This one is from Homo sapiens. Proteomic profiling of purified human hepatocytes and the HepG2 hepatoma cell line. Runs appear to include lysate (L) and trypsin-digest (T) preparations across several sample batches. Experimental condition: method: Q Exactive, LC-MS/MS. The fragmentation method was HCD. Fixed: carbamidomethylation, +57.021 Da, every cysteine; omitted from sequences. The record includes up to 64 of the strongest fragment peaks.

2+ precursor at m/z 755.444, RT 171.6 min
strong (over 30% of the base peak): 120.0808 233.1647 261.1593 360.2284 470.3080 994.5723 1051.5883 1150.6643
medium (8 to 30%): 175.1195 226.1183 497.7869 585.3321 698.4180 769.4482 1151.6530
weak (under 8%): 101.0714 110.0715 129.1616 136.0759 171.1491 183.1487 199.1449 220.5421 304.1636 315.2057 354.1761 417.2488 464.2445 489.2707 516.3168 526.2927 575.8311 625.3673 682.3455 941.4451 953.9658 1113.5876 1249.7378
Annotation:
175.1195: y1
470.3080: y4
585.3321: y5
698.4180: y6
769.4482: y7
994.5723: y9
497.7869: y9(2+)
1051.5883: y10
526.2927: y10(2+)
1150.6643: y11
575.8311: y11(2+)
1249.7378: y12
625.3673: y12(2+)
261.1593: b2
360.2284: b3
516.3168: b5
489.2707: y9-NH3(2+)
233.1647: a2
171.1491: int. VV-CO
199.1449: int. VV
226.1183: int. PQ
354.1761: int. GPQA
101.0714: imm Q
120.0808: imm F
Call: FLVVGPQALDPVVR, probability 99%
Formula: C71H116N18O18
Intensity explained: 90%
Cleavages seen: 9 of 13
Residues the ladder does not order: F1-L2, P6-Q7, P11-V13